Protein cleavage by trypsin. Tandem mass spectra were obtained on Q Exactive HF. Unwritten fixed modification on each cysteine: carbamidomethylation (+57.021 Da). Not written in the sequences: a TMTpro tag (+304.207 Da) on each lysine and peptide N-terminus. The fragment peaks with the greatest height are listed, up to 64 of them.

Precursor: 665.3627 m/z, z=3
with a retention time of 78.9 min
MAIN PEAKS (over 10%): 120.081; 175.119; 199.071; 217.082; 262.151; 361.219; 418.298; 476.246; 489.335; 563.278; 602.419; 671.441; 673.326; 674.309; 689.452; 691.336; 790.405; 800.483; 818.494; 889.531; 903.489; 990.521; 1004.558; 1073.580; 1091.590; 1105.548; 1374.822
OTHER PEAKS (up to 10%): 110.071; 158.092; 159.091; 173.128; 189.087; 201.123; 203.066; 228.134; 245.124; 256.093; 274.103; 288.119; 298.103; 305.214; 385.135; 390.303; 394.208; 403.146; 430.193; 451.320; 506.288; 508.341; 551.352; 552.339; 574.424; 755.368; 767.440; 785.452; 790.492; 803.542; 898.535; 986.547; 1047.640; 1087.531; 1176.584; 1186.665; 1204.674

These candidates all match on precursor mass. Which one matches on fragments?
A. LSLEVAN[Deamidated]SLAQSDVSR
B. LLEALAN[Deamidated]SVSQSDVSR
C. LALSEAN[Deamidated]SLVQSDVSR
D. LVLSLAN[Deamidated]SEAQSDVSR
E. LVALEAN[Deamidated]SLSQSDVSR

Answer: C (LALSEAN[Deamidated]SLVQSDVSR).

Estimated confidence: 0.99
Peak annotations:
y1-NH3	158.092
internal LS-CO	173.128
y1	175.119
internal SE-CO	189.087
internal SE-H2O	199.071
internal LS	201.123
internal N[Deamidated]S	203.066
internal SE	217.082
internal VQ	228.134
y2-NH3	245.124
internal AN[Deamidated]S-H2O	256.093
y2	262.151
internal AN[Deamidated]S	274.103
internal SEA	288.119
whole tag	305.214
y3	361.219
a1	390.303
internal SEAN[Deamidated]	403.146
b1	418.298
internal VQSD	430.193
y4	476.246
b2	489.335
y5	563.278
a3	574.424
b3	602.419
b4-H2O	671.441
y6-H2O	673.326
y6-NH3	674.309
b4	689.452
y6	691.336
y7	790.405
b5-H2O	800.483
b5	818.494
b6	889.531
y8	903.489
b7-H2O	986.547
y9	990.521
b7	1004.558
b8-H2O	1073.580
y10-H2O	1087.531
b8	1091.590
y10	1105.548
y11	1176.584
b9-H2O	1186.665
b9	1204.674